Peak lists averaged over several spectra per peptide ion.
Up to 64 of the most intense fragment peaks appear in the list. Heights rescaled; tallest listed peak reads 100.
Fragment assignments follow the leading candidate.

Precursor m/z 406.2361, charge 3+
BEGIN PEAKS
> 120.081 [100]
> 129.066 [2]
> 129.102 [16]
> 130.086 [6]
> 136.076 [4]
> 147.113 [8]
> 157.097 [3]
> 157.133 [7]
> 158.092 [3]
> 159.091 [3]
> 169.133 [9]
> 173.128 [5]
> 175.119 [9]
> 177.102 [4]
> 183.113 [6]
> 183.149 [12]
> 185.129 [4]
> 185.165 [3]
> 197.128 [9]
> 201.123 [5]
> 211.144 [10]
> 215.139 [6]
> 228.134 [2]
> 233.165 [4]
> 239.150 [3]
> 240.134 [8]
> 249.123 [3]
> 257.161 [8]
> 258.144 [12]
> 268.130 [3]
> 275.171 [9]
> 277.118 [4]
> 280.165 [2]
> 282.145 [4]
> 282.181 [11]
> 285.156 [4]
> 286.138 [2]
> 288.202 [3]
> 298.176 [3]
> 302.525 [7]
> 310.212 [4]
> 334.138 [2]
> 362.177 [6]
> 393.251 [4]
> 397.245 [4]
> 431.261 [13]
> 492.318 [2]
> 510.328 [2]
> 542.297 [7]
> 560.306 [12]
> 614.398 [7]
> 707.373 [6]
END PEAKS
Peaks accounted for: 120.081 [Imm-F] | 129.102 [y1-H2O+] | 431.261 [y4+] | 258.144 [y2-NH3+] | 183.149 [int. PL-CO] | 560.306 [y5+] | 282.181 [b3-H2O+] | 211.144 [int. PL] | 197.128 [int. VP] | 275.171 [y2+] | 169.133 [int. VP-CO] | 257.161 [y2-H2O+] | 147.113 [y1+] | 542.297 [y5-H2O+] | 130.086 [y1-NH3+] | 183.113 [b2-H2O+] | 707.373 [y6+] | 201.123 [b2+] | 173.128 [a2+] | 277.118 [int. FE] | 397.245 [b4+] | 285.156 [int. GVQ] | 310.212 [int. VPL] | 249.123 [int. FE-CO] | 298.176 [int. TVP] | 157.097 [int. GV] | 268.130 [int. EGV-H2O] | 280.165 [int. TVP-H2O] | 286.138 [int. EGV] | 228.134 [int. VQ] | 492.318 [b5-H2O+] | 334.138 [int. FEG] | 510.328 [b5+]
ID: VTVPLFEGVQK
Match confidence: 0.99
Theoretical neutral mass: 1215.6863 Da
Backbone bonds with an ion: 7 of 10

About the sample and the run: The specimen is from Escherichia coli. The technique used to fragment the peptides was HCD.